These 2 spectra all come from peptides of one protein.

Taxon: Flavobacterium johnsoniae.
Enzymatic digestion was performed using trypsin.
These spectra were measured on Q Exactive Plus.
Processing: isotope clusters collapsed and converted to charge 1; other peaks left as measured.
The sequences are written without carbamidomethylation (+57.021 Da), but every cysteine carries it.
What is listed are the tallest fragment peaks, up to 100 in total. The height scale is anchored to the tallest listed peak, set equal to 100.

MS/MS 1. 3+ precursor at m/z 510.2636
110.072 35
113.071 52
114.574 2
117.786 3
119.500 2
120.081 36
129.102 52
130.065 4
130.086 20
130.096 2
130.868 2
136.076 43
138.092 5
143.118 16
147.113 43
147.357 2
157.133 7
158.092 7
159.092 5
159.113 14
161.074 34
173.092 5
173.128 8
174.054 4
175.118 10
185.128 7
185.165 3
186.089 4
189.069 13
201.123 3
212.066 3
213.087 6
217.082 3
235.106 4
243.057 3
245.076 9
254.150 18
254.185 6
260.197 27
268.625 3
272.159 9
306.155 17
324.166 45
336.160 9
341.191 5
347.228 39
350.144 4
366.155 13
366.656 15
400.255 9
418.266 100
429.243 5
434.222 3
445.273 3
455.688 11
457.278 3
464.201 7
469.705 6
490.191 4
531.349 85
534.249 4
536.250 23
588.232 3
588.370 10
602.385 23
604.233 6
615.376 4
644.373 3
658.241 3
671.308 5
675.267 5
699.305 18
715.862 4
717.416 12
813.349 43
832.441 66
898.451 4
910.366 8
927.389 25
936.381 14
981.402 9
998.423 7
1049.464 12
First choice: SVHPDYNNAIASLK
Estimated probability: 99%
Explained peaks:
418.27 y4
531.35 y5
129.10 y1-H2O
324.17 b3
813.35 b7
136.08 Imm-Y
147.11 y1
347.23 y3
110.07 Imm-H
260.20 y2
927.39 b8
602.39 y6
536.25 b5
130.09 y1-NH3
254.15 internal-IAS-H2O
699.31 b6
306.16 b3-H2O
159.11 a2
455.69 b8-NH3 2+
400.26 y4-H2O
272.16 internal-IAS
981.40 b9-NH3
910.37 b8-NH3
998.42 b9
157.13 internal-AI-CO
158.09 internal-NA-CO
185.13 internal-AI
464.20 b8 2+
604.23 internal-PDYNN
213.09 internal-PD
675.27 internal-PDYNNA
186.09 internal-NA
350.14 internal-HPD
490.19 internal-PDYN
268.63 b5 2+
201.12 y4-NH3 2+

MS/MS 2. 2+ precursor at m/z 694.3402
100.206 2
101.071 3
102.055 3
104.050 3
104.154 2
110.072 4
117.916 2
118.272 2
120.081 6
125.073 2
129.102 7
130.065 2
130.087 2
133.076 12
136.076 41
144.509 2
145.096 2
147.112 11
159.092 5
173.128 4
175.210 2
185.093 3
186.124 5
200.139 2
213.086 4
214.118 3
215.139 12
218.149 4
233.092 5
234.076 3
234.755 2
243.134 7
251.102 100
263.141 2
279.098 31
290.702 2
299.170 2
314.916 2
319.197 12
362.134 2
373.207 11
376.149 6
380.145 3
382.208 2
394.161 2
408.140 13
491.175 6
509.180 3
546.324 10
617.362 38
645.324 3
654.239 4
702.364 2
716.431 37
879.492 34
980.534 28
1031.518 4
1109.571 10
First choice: N(+0.98)YETYVANITAK
Estimated probability: 99%
Explained peaks:
251.10 a2
136.08 Imm-Y
617.36 y6
716.43 y7
879.49 y8
279.10 b2
980.53 y9
408.14 b3
215.14 internal-IT
319.20 y3
147.11 y1
1109.57 y10
546.32 y5
129.10 y1-H2O
491.18 b4-H2O
376.15 internal-YET-H2O
218.15 y2
654.24 b5-H2O
102.06 Imm-E
380.15 a3
200.14 y2-H2O
263.14 internal-YV
394.16 internal-YET
130.09 y1-NH3
299.17 internal-ANI

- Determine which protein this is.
  Tetratricopeptide repeat-containing protein (SAMN05444388_1117, A0A1M5T6F1).

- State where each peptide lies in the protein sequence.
  SVHPDYNNAIASLK (135-148), NYETYVANITAK (487-498).

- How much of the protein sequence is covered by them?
  Together they cover 26 out of 556 residues (5%).